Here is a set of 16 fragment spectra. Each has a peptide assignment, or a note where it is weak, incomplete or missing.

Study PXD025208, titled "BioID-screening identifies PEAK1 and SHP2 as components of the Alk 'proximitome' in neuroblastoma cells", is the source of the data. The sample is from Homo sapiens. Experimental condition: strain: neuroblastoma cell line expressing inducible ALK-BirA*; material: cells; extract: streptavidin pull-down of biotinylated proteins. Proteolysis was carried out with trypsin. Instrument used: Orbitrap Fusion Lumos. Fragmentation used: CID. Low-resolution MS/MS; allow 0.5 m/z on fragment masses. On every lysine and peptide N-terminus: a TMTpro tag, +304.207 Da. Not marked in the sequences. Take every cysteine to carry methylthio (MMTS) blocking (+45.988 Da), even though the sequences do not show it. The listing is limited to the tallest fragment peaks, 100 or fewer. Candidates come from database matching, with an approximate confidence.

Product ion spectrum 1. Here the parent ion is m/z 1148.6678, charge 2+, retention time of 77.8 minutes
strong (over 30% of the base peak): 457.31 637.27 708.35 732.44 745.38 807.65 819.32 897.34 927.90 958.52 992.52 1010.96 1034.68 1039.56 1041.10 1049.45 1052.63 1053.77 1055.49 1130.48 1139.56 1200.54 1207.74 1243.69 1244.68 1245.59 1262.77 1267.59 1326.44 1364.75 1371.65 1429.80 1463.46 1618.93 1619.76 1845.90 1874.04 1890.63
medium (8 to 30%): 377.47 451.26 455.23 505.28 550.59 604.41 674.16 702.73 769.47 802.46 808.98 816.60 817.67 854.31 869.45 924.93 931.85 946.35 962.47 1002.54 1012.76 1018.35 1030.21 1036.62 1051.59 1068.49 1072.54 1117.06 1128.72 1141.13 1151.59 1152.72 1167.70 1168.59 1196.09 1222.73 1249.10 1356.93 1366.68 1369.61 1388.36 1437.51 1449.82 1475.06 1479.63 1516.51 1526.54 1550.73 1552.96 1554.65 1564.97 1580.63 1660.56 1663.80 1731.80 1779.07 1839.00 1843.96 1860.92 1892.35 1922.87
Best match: unidentified
Observed mass: 2295.321 Da

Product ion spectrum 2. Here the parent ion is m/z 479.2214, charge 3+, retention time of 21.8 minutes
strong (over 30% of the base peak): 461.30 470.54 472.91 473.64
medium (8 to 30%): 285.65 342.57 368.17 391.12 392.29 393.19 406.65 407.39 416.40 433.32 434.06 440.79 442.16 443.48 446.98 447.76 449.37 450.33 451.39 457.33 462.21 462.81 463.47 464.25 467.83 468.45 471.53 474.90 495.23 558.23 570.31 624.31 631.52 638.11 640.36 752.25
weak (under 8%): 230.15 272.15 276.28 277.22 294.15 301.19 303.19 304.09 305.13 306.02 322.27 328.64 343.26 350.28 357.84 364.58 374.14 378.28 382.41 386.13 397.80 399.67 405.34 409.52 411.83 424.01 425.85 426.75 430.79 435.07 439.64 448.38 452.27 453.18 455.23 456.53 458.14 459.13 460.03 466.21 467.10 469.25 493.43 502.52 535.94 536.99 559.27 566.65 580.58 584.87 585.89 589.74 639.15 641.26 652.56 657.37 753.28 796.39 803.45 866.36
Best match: QHNQENGCR
How sure: possible
Observed mass: 1434.642 Da
Fragment matches:
495.23	y4+
624.31	y5+
752.25	y6+
866.36	y7+
434.06	y7++
433.32	b1+
570.31	b2+
285.65	b2++
406.65	b4++
631.52	b8++
405.34	a1+
473.64	precursor-H2O+++
753.28	y6+ isotope

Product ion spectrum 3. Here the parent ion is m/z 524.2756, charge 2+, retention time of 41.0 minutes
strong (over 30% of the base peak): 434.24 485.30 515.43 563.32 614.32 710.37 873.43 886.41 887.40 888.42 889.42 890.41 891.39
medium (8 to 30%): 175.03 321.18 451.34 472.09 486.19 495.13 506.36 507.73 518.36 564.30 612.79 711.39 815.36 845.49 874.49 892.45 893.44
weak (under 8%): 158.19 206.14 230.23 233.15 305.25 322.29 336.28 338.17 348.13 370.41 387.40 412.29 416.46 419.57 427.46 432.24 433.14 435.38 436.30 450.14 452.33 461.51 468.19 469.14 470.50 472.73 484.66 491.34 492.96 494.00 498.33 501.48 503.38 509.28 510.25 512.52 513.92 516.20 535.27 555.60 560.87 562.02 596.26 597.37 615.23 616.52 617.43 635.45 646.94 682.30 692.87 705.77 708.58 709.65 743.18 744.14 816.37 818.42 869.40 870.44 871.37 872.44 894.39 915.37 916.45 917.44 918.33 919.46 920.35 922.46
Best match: unassigned
Observed mass: 1046.537 Da

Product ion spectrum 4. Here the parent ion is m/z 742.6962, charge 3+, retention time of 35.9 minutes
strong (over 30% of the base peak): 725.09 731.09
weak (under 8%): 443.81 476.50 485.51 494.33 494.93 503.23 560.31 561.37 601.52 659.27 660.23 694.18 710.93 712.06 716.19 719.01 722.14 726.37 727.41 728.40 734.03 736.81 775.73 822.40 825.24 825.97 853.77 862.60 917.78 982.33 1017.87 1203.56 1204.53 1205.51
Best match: no reliable match
Observed mass: 2225.067 Da

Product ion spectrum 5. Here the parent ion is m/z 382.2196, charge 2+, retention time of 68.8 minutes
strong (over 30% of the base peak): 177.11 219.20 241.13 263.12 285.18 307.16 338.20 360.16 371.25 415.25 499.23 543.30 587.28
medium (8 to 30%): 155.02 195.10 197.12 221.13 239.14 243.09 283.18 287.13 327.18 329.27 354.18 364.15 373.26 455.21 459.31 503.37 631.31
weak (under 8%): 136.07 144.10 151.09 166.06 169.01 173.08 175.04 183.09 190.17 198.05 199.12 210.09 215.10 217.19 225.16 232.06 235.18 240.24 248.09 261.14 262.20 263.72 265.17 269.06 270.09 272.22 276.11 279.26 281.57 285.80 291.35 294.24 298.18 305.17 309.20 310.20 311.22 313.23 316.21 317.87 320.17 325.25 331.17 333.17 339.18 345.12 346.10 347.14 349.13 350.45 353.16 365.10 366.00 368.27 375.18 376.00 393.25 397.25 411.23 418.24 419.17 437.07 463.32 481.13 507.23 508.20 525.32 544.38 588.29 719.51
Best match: unknown
Observed mass: 762.425 Da

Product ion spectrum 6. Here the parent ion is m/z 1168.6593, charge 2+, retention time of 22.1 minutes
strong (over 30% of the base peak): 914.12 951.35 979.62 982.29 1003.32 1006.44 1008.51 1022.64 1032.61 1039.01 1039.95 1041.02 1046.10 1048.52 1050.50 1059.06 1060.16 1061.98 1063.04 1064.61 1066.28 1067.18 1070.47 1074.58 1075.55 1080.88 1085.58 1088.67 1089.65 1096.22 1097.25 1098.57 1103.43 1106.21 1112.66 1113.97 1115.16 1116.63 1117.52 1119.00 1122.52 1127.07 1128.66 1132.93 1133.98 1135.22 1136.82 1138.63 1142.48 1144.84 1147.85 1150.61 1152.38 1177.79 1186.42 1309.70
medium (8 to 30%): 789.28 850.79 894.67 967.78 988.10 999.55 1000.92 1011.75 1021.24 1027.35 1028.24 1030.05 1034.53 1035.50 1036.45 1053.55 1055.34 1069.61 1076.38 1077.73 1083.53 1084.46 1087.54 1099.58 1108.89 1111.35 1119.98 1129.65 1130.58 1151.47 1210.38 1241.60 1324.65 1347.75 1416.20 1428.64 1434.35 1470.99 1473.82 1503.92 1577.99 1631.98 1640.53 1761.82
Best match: no reliable match
Observed mass: 2335.304 Da

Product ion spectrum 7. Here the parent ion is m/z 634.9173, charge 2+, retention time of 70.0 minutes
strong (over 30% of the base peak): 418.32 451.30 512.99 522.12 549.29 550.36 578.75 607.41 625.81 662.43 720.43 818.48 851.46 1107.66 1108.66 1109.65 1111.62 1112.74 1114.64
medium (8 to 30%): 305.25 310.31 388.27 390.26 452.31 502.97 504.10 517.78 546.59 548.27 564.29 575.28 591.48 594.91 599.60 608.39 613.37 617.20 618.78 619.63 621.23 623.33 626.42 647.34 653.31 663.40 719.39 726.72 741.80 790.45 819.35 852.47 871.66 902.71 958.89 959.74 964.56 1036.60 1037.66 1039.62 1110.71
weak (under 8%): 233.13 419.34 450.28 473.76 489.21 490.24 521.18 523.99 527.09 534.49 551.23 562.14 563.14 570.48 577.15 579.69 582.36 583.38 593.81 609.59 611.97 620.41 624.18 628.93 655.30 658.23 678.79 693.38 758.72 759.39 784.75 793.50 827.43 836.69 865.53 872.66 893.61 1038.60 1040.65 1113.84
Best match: not identified
Observed mass: 1267.820 Da

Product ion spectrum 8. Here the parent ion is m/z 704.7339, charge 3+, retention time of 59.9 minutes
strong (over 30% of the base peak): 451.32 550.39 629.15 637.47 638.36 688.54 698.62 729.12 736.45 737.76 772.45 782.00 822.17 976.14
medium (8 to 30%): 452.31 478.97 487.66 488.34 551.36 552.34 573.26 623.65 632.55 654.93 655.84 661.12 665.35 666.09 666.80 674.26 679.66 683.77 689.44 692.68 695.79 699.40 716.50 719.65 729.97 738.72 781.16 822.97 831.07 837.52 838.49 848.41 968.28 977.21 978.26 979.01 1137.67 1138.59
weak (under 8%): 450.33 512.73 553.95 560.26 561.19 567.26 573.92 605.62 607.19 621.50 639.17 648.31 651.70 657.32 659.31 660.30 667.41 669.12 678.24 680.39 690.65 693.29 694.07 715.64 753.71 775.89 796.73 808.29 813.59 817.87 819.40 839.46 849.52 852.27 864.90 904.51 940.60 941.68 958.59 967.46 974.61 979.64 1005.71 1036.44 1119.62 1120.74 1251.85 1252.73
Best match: FVPAEMGTHTVSVK selected as M+1
How sure: probable
Observed mass: 2111.180 Da (M+1 peak)
Fragment matches:
451.32	y1+
550.39	y2+
637.47	y3+
736.45	y4+
837.52	y5+
974.61	y6+
632.55	y9++
781.16	y12++
648.31	b3+
848.41	b5+
979.64	b6+
1137.67	b8+
688.54	b10++
737.76	b11++
831.07	b13++
1119.62	b8-H2O+
729.12	b11-H2O++
698.62	precursor-H2O+++
638.36	y3+ isotope
838.49	y5+ isotope
849.52	b5+ isotope

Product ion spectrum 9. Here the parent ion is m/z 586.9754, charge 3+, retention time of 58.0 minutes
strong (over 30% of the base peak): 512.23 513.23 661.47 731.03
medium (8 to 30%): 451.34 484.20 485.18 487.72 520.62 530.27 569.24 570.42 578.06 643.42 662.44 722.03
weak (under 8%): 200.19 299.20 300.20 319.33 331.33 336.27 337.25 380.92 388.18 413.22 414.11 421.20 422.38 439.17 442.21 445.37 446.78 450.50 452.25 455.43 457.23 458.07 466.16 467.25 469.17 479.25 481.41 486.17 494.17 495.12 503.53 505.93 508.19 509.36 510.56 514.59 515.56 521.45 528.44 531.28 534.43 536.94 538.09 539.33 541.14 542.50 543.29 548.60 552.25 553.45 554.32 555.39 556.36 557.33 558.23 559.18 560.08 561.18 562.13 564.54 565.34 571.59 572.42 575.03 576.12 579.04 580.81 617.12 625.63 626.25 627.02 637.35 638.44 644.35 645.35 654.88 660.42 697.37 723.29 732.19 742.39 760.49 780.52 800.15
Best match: unassigned
Observed mass: 1757.904 Da

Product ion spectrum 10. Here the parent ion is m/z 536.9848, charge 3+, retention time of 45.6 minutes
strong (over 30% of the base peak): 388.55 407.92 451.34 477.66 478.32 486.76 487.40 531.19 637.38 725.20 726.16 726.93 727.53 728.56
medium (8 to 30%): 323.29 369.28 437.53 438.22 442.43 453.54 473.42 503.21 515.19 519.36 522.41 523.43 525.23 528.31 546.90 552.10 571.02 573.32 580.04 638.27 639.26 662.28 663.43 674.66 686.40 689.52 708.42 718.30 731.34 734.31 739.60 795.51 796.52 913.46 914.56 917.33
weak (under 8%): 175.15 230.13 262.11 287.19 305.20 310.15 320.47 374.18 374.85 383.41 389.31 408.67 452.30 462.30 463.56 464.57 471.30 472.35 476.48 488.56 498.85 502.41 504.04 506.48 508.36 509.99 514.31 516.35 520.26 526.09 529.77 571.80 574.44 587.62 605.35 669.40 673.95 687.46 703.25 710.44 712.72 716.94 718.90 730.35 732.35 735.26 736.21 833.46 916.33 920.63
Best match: MHIQSAVSK
How sure: likely
Observed mass: 1607.933 Da
Fragment matches:
451.34	y1+
637.38	y3+
708.42	y4+
795.51	y5+
462.30	y6++
573.32	b2+
686.40	b3+
407.92	b4++
486.76	b6++
580.04	b8++
442.43	b5-H2O++
571.02	b8-H2O++
531.19	precursor-H2O+++
452.30	y1+ isotope
638.27	y3+ isotope
687.46	b3+ isotope
796.52	y5+ isotope

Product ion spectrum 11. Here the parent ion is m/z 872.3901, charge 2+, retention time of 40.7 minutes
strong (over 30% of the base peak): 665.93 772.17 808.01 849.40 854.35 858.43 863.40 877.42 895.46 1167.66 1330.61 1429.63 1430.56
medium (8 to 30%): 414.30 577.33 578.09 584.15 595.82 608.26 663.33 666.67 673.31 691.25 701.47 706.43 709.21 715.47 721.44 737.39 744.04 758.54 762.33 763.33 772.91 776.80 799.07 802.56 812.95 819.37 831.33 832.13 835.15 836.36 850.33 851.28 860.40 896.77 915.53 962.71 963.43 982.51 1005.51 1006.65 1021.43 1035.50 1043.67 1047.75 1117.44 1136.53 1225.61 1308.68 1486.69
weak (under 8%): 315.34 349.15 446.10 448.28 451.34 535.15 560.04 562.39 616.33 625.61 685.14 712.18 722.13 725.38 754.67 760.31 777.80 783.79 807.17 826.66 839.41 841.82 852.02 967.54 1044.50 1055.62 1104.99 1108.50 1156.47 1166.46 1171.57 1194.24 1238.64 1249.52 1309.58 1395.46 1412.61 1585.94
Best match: no confident match
Observed mass: 1742.766 Da

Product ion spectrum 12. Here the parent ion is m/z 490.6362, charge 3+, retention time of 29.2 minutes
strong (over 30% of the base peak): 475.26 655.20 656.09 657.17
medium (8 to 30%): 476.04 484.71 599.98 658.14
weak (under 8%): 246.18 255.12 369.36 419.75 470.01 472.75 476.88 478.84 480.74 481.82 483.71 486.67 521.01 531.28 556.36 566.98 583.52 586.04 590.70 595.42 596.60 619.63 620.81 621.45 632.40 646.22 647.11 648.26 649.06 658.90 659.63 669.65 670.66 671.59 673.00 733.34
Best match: KTTTASPR
How sure: probable
Precursor error: +0.6 ppm; Source protein: Microtubule-actin cross-linking factor 1, isoforms 6/7 (MACF1, O94854); Residues: 3502-3509; Protein's organism: Homo sapiens; Observed mass: 1468.887 Da
Fragment matches:
369.36	b1++
419.75	b2++
556.36	b5++
599.98	b6++
255.12	y2-NH3+
484.71	precursor-H2O+++

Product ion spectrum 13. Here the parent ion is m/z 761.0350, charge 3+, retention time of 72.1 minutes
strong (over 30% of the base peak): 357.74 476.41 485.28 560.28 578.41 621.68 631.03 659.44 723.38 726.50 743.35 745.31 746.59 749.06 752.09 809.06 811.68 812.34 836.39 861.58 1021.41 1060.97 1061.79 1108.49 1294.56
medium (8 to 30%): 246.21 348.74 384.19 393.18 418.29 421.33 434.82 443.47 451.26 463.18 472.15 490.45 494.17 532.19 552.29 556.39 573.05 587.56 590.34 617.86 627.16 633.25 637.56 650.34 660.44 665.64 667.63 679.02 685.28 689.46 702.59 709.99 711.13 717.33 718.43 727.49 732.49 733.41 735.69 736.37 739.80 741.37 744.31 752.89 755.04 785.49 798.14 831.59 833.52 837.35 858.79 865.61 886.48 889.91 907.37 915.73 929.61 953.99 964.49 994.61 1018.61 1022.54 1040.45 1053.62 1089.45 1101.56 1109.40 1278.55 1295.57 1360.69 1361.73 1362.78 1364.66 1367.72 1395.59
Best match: no peptide assigned
Observed mass: 2280.083 Da

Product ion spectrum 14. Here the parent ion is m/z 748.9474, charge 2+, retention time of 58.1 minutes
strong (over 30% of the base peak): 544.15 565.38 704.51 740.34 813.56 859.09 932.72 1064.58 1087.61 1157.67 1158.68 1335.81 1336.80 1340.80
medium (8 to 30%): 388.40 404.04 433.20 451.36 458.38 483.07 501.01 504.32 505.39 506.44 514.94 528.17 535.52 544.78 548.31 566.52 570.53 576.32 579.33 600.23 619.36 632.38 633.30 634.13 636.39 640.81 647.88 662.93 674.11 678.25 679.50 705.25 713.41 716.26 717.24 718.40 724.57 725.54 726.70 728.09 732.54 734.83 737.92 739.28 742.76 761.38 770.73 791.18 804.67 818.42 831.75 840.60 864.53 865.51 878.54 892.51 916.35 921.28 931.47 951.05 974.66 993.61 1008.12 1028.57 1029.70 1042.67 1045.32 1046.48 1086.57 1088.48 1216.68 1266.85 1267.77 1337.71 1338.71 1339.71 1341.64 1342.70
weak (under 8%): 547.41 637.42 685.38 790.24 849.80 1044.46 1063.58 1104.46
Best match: not identified
Observed mass: 1495.880 Da

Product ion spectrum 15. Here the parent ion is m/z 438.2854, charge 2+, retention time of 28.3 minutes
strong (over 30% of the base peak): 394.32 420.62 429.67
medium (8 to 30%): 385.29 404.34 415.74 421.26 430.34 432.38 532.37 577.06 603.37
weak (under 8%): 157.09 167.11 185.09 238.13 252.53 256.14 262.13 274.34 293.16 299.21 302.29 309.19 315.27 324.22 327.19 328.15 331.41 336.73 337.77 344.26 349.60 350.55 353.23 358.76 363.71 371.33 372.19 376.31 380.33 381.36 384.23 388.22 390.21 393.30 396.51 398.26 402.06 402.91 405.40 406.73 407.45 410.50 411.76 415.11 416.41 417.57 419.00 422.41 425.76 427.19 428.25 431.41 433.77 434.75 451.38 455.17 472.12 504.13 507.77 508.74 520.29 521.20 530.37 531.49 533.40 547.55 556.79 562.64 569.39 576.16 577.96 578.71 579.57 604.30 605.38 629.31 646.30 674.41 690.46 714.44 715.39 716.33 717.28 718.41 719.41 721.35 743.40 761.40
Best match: unknown
Observed mass: 874.556 Da

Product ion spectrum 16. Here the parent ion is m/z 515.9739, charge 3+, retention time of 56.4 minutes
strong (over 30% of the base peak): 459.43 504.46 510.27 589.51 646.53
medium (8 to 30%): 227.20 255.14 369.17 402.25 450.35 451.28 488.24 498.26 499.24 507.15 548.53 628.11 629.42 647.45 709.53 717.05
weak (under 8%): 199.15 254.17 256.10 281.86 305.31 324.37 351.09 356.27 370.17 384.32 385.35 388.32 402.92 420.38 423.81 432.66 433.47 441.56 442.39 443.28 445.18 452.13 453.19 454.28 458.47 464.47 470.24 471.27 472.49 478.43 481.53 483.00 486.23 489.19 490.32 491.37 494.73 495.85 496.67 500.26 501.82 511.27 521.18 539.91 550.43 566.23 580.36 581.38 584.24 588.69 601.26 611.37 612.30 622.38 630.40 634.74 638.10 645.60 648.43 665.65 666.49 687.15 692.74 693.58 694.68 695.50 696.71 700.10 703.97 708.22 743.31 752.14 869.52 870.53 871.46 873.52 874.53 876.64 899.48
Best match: unassigned
Observed mass: 1544.900 Da